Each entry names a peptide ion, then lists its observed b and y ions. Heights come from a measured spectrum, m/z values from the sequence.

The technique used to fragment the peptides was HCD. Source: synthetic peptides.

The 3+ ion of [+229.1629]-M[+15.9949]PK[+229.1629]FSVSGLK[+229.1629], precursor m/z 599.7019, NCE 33
[
376.276  220 = y1;
377.206  290 = b1;
416.262  50 = b3²⁺;
489.360  50 = y2;
489.796  60 = b4²⁺;
533.312  100 = b5²⁺;
546.381  170 = y3;
582.846  200 = b6²⁺;
626.362  70 = b7²⁺;
633.413  450 = y4;
654.873  30 = b8²⁺;
662.424  30 = y8²⁺;
710.950  1000 = y9²⁺;
732.482  130 = y5;
819.514  100 = y6;
966.582  50 = y7;
1421.823  20 = b9
]

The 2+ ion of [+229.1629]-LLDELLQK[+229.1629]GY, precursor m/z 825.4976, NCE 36
[
343.254  570 = b1;
456.338  270 = b2;
571.365  1000 = b3;
596.361  470 = y3;
700.408  670 = b4;
706.450  480 = b8²⁺;
724.419  420 = y4;
734.961  200 = b9²⁺;
813.492  660 = b5;
837.503  410 = y5;
926.576  520 = b6;
950.587  240 = y6;
1054.635  340 = b7;
1079.630  500 = y7;
1194.657  310 = y8;
1307.741  400 = y9
]

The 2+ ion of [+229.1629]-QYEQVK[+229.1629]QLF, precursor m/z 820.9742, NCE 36
[
358.229  580 = b1;
521.292  230 = b2;
617.863  590 = b6²⁺;
650.335  430 = b3;
681.893  1000 = b7²⁺;
738.435  480 = b8²⁺;
764.487  460 = y4;
778.393  620 = b4;
863.555  190 = y5;
877.462  550 = b5;
991.614  240 = y6;
1120.656  190 = y7;
1234.720  30 = b6;
1283.720  390 = y8
]

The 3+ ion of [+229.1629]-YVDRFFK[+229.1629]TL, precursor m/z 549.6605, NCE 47
[
132.102  120 = y1;
233.150  160 = y2;
382.219  220 = b4²⁺;
393.234  1000 = b1;
492.302  620 = b2;
520.826  230 = y6²⁺;
590.407  370 = y3;
607.329  1000 = b3;
627.874  40 = y8²⁺;
737.476  160 = y4;
884.544  210 = y5;
1057.567  120 = b6
]

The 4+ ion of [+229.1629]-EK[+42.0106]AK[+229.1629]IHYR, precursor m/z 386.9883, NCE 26
[
175.119  170 = y1;
238.124  240 = y3²⁺;
265.163  230 = b2²⁺;
294.666  70 = y4²⁺;
300.681  80 = b3²⁺;
319.876  40 = b4³⁺;
338.182  380 = y2;
339.545  20 = y6³⁺;
359.213  70 = b1;
396.247  90 = y7³⁺;
403.257  50 = b6³⁺;
473.295  240 = y5²⁺;
475.241  670 = y3;
479.310  1000 = b4²⁺;
508.814  120 = y6²⁺;
529.318  230 = b2;
535.852  330 = b5²⁺;
588.325  240 = y4;
593.867  40 = y7²⁺
]

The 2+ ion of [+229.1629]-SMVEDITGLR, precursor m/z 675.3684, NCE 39
[
175.119  1000 = y1;
288.203  60 = y2;
317.202  420 = b1;
345.224  110 = y3;
446.272  100 = y4;
448.243  320 = b2;
547.311  230 = b3;
559.356  920 = y5;
674.383  150 = y6;
676.354  190 = b4;
791.381  830 = b5;
803.426  80 = y7;
902.494  80 = y8;
904.465  120 = b6;
1005.512  60 = b7;
1033.535  90 = y9;
1062.534  120 = b8;
1175.618  80 = b9
]